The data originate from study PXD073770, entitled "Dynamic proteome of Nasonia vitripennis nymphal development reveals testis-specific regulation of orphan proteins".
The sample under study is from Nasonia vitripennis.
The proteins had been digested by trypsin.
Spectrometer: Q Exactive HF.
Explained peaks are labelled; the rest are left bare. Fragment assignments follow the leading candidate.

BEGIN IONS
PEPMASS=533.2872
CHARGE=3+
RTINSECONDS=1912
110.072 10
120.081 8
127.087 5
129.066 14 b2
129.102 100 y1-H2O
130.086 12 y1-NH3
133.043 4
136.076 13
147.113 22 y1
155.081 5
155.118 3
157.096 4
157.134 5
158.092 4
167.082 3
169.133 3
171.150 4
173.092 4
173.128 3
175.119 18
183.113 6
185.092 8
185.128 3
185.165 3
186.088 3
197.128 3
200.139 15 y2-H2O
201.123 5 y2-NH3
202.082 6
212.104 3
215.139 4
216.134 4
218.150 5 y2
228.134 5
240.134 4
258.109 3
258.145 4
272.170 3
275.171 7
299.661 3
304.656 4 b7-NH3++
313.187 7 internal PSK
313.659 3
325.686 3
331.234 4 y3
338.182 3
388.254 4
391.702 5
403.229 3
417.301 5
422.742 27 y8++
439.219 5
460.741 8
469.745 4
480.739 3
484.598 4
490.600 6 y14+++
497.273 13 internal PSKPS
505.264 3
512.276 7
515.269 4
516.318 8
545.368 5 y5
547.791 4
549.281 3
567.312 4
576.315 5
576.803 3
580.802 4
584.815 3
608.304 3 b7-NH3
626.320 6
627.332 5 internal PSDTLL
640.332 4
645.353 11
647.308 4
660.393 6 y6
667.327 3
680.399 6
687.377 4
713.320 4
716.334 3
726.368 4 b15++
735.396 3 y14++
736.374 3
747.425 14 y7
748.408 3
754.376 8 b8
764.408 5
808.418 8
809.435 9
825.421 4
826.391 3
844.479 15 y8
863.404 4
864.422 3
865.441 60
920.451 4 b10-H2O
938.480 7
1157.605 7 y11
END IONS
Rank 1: AGPSKPSEPSDTLLAK
Confidence: confident
Calculated monoisotopic mass: 1596.8359 Da
Precursor error: +2.4 ppm
Explained intensity: 42%
Cleavages seen: 9 of 15
Neutral mass: 1596.840 Da